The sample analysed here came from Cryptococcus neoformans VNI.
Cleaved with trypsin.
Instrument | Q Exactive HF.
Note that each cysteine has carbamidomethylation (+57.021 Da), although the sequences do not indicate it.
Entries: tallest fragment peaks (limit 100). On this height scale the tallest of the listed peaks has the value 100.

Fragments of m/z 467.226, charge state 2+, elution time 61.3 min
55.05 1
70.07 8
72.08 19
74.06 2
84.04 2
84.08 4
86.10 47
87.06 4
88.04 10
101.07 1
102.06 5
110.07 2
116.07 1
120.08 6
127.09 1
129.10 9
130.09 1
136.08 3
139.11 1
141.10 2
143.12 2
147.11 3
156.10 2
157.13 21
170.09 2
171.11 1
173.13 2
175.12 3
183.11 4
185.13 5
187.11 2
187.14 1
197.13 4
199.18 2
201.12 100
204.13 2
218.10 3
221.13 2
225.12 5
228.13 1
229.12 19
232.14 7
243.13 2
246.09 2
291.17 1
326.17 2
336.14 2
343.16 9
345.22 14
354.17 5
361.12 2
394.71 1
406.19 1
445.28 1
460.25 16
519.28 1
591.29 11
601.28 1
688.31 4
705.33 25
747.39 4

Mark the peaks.
mz,ion
175.12,y1 +R
232.14,y2 +G
345.22,y3 +I
460.25,y4 +D
591.29,y5 +M
705.33,y6 +N
229.12,b2 +DI
343.16,b3 +N
688.31,y6-17
88.04,a1
201.12,a2
143.12,IG-28 internal
171.11,IG internal
218.10,NM-28 internal
228.13,IN internal
246.09,NM internal
361.12,NMD internal
86.10,imm L/I
87.06,imm N

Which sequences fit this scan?
DINMDIGR
Confidence in the match: 0.99
Could also be: none
Looks chimeric with: AIDLLDSGK, charge 2, m/z 466.26; its peaks: y1 147.11, b2 185.13, y2 204.13, y3 291.17, y4 406.19, y5 519.28, y7 747.39